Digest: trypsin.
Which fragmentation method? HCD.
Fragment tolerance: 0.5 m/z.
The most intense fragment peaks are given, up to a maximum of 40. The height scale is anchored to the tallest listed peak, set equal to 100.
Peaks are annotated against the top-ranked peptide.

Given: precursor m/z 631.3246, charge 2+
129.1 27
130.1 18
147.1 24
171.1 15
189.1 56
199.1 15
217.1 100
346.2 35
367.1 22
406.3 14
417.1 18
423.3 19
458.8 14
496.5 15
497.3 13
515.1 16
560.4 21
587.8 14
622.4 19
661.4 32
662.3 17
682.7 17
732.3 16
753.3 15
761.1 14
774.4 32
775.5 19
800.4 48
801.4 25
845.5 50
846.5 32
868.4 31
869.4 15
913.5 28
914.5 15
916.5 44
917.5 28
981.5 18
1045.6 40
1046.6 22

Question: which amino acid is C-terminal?
K, that is, lysine.

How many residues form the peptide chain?
Peptide length = 11 residues.

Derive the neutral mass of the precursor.
Neutral mass = 2 × (m/z − 1.00728) = 1260.635 Da.

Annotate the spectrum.
147.1 → y1
423.3 → y3
560.4 → y4
661.4 → y5
774.4 → y6
845.5 → y7
916.5 → y8
458.8 → y8 2+
1045.6 → y9
587.8 → y10 2+
217.1 → b2
346.2 → b3
417.1 → b4
129.1 → y1-H2O
406.3 → y3-NH3
199.1 → b2-H2O
189.1 → a2
622.4 → precursor-H2O 2+
662.3 → y5 isotope
775.5 → y6 isotope
846.5 → y7 isotope
917.5 → y8 isotope
1046.6 → y9 isotope

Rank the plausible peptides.
SEEAAITHYLK (99%)

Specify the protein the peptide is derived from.
Interferon induced protein with tetratricpeptide repeats 1B like 1 (Ifit1bl1, E9PXF7), residues 392 to 402; number of other genes with the same peptide: 1.

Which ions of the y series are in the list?
y1, y3, y4, y5, y6, y7, y8, y9 and y10.